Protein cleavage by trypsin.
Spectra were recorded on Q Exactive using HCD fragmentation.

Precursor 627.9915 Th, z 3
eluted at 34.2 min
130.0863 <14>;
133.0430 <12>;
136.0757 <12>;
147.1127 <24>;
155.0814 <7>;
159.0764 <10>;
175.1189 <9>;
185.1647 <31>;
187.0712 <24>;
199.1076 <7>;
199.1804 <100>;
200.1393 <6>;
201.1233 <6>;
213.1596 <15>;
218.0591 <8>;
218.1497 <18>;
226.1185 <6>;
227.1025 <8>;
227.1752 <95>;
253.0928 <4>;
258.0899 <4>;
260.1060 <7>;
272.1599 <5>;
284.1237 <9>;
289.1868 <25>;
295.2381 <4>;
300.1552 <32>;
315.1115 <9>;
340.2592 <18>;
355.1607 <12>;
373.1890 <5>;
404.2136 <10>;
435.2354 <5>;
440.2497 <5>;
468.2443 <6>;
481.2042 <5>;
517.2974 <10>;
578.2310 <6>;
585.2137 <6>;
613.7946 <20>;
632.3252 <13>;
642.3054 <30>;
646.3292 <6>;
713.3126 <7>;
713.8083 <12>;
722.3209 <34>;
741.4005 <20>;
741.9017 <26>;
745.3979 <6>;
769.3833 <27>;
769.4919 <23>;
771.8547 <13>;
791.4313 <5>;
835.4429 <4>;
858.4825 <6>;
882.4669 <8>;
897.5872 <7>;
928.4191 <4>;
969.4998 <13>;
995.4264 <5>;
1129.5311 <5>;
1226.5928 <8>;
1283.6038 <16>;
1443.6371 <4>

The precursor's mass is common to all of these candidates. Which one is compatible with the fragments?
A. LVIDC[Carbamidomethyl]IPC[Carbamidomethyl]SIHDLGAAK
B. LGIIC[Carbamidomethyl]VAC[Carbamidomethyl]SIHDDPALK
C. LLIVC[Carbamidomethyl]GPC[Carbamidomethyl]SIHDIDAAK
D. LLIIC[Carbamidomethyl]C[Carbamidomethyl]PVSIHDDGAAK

C, which is LLIVC[Carbamidomethyl]GPC[Carbamidomethyl]SIHDIDAAK. Compare the matched b and y ions: 4 for A, 4 for B, 19 for C and 7 for D.

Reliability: confident, 99%
Matched peaks:
147.1127  y1
218.1497  y2
289.1868  y3
404.2136  y4
517.2974  y5
632.3252  y6
769.3833  y7
882.4669  y8
969.4998  y9
1129.5311  y10
1226.5928  y11
613.7946  y11++
1283.6038  y12
642.3054  y12++
1443.6371  y13
722.3209  y13++
771.8547  y14++
227.1752  b2
340.2592  b3
130.0863  y1-NH3
200.1393  y2-H2O
201.1233  y2-NH3
272.1599  y3-NH3
713.3126  y13-H2O++
713.8083  y13-NH3++
199.1804  a2
155.0814  internal GP
159.0764  internal DA-CO
185.1647  internal IV-CO
187.0712  internal DA
213.1596  internal IV
218.0591  internal C[Carbamidomethyl]G
253.0928  internal HD
258.0899  internal PC[Carbamidomethyl]
260.1060  internal VC[Carbamidomethyl]
300.1552  internal IDA
315.1115  internal C[Carbamidomethyl]GP
373.1890  internal IVC[Carbamidomethyl]
481.2042  internal HDID
133.0430  imm. C(cam)